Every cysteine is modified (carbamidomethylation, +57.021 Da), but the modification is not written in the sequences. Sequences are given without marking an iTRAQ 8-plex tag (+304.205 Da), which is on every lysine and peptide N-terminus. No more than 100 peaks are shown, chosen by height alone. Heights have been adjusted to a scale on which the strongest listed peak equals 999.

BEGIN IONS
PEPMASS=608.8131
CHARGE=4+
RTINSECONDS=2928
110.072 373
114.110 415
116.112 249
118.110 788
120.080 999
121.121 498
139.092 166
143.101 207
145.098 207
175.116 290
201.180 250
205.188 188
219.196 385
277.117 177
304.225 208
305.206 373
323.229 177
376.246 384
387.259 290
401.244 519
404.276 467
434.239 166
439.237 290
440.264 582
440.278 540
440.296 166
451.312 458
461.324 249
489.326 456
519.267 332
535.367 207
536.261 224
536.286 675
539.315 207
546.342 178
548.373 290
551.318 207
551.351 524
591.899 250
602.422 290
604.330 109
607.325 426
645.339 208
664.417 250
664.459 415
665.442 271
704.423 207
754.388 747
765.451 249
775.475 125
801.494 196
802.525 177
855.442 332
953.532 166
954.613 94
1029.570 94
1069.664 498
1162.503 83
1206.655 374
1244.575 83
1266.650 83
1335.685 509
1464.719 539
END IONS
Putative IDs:
  VFLHFEEEEITFAPTYR	99%
Chemical formula: C108[13C]7H166N25[15N]O32; Precursor mass error: -5.5 ppm; Cleavages seen: 12 of 16; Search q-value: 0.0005; Source protein: phosphatidylinositol-3,4,5-trisphosphate 5-phosphatase (INPP5D, A0ABI8A194); Species: Felis catus
What each peak is:
- imm(H), 110.072
- reporter ion, 114.110
- reporter ion, 116.112
- reporter ion, 118.110
- reporter ion, 121.121
- y1, 175.116
- b4²⁺, 401.244
- b1, 404.276
- y3, 439.237
- y4-NH3, 519.267
- y4, 536.286
- b6²⁺, 539.315
- b2, 551.351
- y6, 754.388
- b4, 801.494
- y7, 855.442
- b7, 1206.655
- b8, 1335.685
- b9, 1464.719

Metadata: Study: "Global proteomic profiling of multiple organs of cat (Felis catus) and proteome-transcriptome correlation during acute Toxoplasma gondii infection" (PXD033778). Origin (species): Felis catus. The sample: time: 7 days post-infection. The enzyme used for digestion was trypsin. Mass spectrometer used: TripleTOF 5600.